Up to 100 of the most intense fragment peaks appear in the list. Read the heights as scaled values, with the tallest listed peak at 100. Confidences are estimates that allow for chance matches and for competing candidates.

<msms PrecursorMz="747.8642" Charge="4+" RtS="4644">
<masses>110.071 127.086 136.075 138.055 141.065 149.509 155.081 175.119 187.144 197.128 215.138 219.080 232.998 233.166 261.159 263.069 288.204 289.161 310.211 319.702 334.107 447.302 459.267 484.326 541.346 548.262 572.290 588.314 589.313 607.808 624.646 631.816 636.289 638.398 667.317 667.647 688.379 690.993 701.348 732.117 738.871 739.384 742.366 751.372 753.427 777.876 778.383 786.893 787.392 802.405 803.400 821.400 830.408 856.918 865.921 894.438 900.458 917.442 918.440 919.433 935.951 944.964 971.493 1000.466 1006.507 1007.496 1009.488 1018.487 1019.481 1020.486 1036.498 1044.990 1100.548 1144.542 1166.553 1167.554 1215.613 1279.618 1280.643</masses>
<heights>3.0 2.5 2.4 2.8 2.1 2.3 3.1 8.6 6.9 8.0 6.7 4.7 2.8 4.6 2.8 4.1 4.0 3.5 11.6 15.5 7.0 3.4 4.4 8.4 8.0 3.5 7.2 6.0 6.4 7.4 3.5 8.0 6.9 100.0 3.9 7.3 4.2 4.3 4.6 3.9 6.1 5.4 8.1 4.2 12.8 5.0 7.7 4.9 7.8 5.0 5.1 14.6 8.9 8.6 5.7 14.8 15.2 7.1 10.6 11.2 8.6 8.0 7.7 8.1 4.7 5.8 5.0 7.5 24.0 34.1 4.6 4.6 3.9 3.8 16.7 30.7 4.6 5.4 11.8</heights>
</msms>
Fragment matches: y1 +R = 175.12 | y2 +I = 288.20 | y4 +PV = 484.33 | y5 +G = 541.35 | y6 +P = 638.40 | y6^2 = 319.70 | y7 +D = 753.43 | y8 +M(ox) = 900.46 | y9 +A = 971.49 | y10 +E = 1100.55 | b2 +GP = 155.08 | b6 = 636.29 | b10 = 1006.51 | b11^2 +H = 572.29 | b12^2 +A = 607.81 | b14^2 +WT = 751.37 | b15^2 +A = 786.89 | b16^2 +S = 830.41 | b17^2 +A = 865.92 | b18^2 +G = 894.44 | b19^2 +T = 944.96 | b20^2 +E = 1009.49 | b21^2 +A = 1044.99 | y20-18^2 = 1018.49 | b14-18^2 = 742.37 | b15-18^2 = 777.88 | b16-18^2 = 821.40 | b17-18^2 = 856.92 | b19-18^2 = 935.95 | b20-18^2 = 1000.47 | a2 = 127.09 | int. PV = 197.13 | int. AM(ox) = 219.08 | int. M(ox)D = 263.07 | int. PVI = 310.21 | int. AM(ox)D = 334.11 | immonium H = 110.07 | b15-18^2 iso1 = 778.38 | b15^2 iso1 = 787.39
Match: GPWSHAVTVAHAWTASAGTEAM(ox)DPGPVIR
ID confidence: 99%
Elemental formula: C132H198N38O40S | Theoretical neutral mass: 2987.4348 Da | Precursor mass error: -2.4 ppm | Intensity explained: 57% | Backbone bonds with an ion: 19 of 28 | From protein: Serine/threonine specific protein phosphatase (TGME49_304955, S8G6N7) | Position in protein: 2554-2582 | Organism: Toxoplasma gondii

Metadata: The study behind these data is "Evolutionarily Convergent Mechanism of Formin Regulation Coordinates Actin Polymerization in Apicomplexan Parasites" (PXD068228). The sample is from Toxoplasma gondii ME49. Enzyme: trypsin. Source instrument: Orbitrap Eclipse.